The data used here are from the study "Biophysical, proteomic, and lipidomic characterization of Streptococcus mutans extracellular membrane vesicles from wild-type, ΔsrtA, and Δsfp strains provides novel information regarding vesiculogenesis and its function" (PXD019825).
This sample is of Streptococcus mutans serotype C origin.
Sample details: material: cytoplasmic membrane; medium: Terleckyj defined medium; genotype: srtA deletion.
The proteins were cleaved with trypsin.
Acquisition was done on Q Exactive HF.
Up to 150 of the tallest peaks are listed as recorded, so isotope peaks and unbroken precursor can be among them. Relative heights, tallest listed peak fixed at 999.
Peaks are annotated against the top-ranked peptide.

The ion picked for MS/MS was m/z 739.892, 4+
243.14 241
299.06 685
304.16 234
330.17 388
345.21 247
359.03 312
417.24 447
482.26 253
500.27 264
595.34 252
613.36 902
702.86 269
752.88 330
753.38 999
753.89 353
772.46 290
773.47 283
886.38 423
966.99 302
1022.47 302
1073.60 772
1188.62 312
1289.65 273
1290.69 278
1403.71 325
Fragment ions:
  304.16 y2 +ER
  417.24 y3 +I
  772.46 y6 +NKI
  1073.60 y9 +SDV
  1188.62 y10 +D
  1289.65 y11 +T
  1403.71 y12 +N
  752.88 y13 2+ +T
  500.27 b5
  613.36 b6 +I
  482.26 b5-H2O
  595.34 b6-H2O
  330.17 int. LSE
Leading candidate: LGLSEIIVAEAENLTNTDSDVNKIIER, high
Modifications: none | Theoretical neutral mass: 2955.5401 Da | Matched intensity: 52% | Protein match: Endonuclease MutS2 (mutS2, Q8DSD1) | Residues: 491-517 | Taxon: Streptococcus mutans | Measured neutral mass: 2955.539 Da